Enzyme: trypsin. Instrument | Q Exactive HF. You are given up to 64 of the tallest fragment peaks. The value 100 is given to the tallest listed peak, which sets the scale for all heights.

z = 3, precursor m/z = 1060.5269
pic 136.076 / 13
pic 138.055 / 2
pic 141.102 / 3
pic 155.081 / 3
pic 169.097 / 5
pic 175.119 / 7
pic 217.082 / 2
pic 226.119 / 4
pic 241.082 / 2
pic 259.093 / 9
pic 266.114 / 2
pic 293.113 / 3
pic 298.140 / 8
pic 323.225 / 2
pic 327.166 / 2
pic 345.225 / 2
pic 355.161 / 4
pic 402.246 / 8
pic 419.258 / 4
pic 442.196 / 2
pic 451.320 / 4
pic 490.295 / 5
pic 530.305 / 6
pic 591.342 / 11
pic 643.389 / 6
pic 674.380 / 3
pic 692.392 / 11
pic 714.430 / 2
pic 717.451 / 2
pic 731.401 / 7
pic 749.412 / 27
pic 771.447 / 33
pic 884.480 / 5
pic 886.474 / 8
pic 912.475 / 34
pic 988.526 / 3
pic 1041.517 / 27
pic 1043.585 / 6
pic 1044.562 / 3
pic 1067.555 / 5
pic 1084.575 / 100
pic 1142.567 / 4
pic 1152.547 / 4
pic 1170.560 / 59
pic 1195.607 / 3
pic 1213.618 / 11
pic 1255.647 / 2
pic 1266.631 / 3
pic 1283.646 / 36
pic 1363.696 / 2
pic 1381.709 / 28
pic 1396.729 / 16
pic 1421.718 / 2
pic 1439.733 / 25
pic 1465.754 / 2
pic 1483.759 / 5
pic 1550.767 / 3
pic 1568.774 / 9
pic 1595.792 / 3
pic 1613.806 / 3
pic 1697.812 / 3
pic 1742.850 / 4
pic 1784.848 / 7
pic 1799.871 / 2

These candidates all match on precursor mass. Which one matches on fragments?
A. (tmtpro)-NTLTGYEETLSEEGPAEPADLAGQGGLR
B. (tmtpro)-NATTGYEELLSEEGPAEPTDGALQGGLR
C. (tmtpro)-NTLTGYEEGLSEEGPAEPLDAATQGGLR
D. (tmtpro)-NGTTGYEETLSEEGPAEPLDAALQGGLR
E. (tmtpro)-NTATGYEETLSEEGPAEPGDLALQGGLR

Pick B, (tmtpro)-NATTGYEELLSEEGPAEPTDGALQGGLR. Matched b and y ions: 7 for A, 22 for B, 6 for C, 7 for D and 13 for E.

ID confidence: almost certain
Assignments:
1084.575	y11
1170.560	b8
1283.646	b9
912.475	b6
771.447	y8
1381.709	y14
1041.517	b7
749.412	b5
1396.729	b10
136.076	Y immonium
692.392	b4
1213.618	y12
591.342	b3
259.093	int(EE)
402.246	y4
886.474	y9
298.140	int(PAE)
731.401	b5-H2O
175.119	y1
530.305	y5
643.389	y6
1483.759	b11
884.480	a6
169.097	int(PA)
1067.555	y11-NH3
490.295	b2
355.161	int(EGPA)
419.258	b1
1142.567	a8
226.119	int(GPA)
1152.547	b8-H2O
141.102	int(PA-CO)
1195.607	y12-H2O
155.081	int(GP)
293.113	int(YE)
674.380	b4-H2O
1465.754	b11-H2O
1255.647	a9
217.082	int(SE)
241.082	int(EE-H2O)
442.196	int(PTDGA)
1363.696	y14-H2O
714.430	y7
345.225	y3